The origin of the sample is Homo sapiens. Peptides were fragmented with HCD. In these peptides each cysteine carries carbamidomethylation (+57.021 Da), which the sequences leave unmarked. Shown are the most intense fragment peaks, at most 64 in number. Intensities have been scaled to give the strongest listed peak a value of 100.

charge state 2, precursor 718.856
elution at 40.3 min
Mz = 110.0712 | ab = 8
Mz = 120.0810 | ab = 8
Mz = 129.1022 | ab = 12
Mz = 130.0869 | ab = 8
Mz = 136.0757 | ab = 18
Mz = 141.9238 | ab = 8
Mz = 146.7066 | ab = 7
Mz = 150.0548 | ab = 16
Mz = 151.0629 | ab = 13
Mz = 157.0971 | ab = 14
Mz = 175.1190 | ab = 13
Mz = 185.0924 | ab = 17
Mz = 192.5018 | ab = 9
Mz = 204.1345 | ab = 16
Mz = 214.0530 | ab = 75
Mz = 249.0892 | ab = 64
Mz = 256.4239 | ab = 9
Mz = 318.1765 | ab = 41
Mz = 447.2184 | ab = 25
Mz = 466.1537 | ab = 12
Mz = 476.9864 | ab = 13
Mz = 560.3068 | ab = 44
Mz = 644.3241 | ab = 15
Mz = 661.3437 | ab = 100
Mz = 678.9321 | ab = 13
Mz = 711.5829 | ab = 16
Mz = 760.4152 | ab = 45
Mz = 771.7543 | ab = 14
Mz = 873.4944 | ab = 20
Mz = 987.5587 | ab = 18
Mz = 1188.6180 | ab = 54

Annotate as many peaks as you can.
y2 +GK at 204.1345; y3 +N at 318.1765; y4 +E at 447.2184; y5 +L at 560.3068; y6 +T at 661.3437; y7 +V at 760.4152; y8 +L at 873.4944; y9 +N at 987.5587; y11 +SN at 1188.6180; b2 +TM(+15.99) at 249.0892; y1-H2O at 129.1022; y1-NH3 at 130.0869; y6-NH3 at 644.3241; b2-CH4SO at 185.0924

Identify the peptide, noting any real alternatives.
TM(+15.99)SNNLVTLENGK (confidence 0.99)

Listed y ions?
y2, y3, y4, y5, y6, y7, y8, y9 and y11.

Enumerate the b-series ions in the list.
b2.

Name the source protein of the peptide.
CD40 ligand (CD40LG, P29965), residues 147 to 159.

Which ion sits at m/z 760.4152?
Ion y7 is the peak at m/z 760.4152: the last 7 residues (VTLENGK), charge 1+.